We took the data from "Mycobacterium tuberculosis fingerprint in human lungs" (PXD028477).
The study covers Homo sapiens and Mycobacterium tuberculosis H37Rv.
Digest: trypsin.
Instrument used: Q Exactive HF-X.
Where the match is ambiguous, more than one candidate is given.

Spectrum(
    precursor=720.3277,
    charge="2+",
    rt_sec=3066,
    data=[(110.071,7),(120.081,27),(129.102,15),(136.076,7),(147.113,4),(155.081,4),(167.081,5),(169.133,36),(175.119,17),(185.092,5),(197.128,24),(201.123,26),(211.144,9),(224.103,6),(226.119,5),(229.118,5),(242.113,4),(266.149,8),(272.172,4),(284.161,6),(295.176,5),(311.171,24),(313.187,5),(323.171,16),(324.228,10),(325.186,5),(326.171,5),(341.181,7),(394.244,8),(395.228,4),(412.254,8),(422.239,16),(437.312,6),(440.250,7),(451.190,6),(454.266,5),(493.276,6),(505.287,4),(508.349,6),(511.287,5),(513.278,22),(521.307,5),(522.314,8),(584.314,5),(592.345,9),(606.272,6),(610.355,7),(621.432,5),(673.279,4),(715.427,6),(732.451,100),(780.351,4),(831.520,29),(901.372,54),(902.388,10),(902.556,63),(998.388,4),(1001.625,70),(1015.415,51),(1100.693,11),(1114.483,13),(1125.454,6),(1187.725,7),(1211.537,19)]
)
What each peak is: 175.119 -> y1 +R; 673.279 -> y4 +C(cys)IY; 901.372 -> y6 +PM; 451.190 -> y6(2+); 1015.415 -> y7 +N; 1114.483 -> y8 +V; 1211.537 -> y9 +P; 606.272 -> y9(2+); 229.118 -> b2 +DI; 326.171 -> b3 +P; 998.388 -> y7-NH3; 201.123 -> a2; 311.171 -> int(PVN); 136.076 -> imm(Y)
Leading candidate: DIPVNPMC(cys)IYR, 85%
Modifications: cysteinylation on C8
Monoisotopic mass: 1438.6407 Da
Bond coverage: 6 of 10
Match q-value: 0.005
From protein: Antithrombin-III (SERPINC1, P41361)
Protein positions: 47-57
Taxon: Bos taurus
Residues the ladder does not order: D1-I2, P6-M7, C8-Y10